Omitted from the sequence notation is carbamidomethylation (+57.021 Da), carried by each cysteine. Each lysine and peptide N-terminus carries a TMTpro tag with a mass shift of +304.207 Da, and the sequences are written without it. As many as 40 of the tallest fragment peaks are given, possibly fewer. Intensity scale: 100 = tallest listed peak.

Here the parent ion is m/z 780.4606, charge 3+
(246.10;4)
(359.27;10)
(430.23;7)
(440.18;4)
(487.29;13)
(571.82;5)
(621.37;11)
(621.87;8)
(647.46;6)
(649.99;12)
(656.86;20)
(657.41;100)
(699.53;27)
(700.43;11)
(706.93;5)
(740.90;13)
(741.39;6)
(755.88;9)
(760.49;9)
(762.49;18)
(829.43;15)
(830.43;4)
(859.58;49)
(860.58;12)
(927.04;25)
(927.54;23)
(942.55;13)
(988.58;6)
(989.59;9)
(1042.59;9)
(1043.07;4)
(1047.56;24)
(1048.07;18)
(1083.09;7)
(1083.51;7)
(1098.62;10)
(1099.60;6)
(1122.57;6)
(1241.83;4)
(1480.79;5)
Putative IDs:
1) SAAILVPDAVGVLENVQIAR 99%
Modified residues: only the fixed ones
Elemental formula: C98[13C]7H180N26[15N]2O31
Error: +2.3 ppm
Explained intensity: 55%
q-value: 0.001
Protein match: cAMP-binding proteins-catabolite gene activator and regulatory subunit of cAMP-dependent protein kinase (KY5_0683, A0A291Q1T7)
Measured neutral mass: 2338.360 Da
Peak assignments: 859.58 is b6, 699.53 is b12++, 927.04 is b16++, 1047.56 is b18++, 829.43 is y7, 942.55 is y8, 487.29 is y4, 740.90 is y14++, 649.99 is b11++, 860.58 is b6 13C, 700.43 is y6, 621.37 is b10++, 1098.62 is y10, 359.27 is y3, 760.49 is b5, 755.88 is b13++, 1083.09 is b19++, 647.46 is b4, 1099.60 is y10 13C, 571.82 is b9++, 1480.79 is y14, 830.43 is y7 13C, 246.10 is y2, 1241.83 is b10

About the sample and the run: The sample was sourced from Streptomyces formicae. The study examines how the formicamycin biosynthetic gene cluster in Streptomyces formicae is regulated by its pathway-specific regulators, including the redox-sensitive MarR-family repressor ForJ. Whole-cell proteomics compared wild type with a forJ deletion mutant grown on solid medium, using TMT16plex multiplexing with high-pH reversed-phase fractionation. Recorded for this sample: material: whole-cell biomass; medium: SFM agar; time: 5 days growth. Proteins were proteolysed with trypsin. Fragmentation: CID; instrument: Orbitrap Eclipse. Fragment masses are of low resolution, good to about 0.5 m/z.